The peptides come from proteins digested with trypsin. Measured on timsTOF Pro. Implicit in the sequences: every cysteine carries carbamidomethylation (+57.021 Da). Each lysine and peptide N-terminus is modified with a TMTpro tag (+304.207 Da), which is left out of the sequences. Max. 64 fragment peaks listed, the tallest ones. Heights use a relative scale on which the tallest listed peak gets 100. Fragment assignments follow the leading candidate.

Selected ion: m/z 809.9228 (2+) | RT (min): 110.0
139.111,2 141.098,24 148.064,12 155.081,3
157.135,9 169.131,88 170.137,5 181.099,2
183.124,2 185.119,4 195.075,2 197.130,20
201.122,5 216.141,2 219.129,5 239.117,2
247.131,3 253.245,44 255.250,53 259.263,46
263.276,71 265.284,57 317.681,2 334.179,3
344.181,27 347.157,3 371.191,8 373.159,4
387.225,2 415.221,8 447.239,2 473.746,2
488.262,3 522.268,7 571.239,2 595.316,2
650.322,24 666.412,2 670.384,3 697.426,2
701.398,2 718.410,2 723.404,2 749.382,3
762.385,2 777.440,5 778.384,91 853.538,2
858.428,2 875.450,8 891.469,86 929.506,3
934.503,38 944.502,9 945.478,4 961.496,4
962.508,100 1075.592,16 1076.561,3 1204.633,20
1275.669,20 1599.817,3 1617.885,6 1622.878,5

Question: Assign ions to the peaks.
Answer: {"y2 +VE": 247.131, "y3 +P": 344.181, "y4 +A": 415.221, "b2 +CG": 522.268, "b3 +Q": 650.322, "b4 +Q": 778.384, "b5 +L": 891.469, "b6 +A": 962.508, "b7 +I": 1075.592, "b8 +E": 1204.633, "b9 +A": 1275.669, "b6-H2O": 944.502, "b6-NH3": 945.478, "PV internal": 197.130}

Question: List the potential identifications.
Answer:
- CGQQLAIEAPVE | 0.99

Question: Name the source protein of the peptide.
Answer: Amidophosphoribosyltransferase (Ppat, A0A061IN58), residues 306 to 317.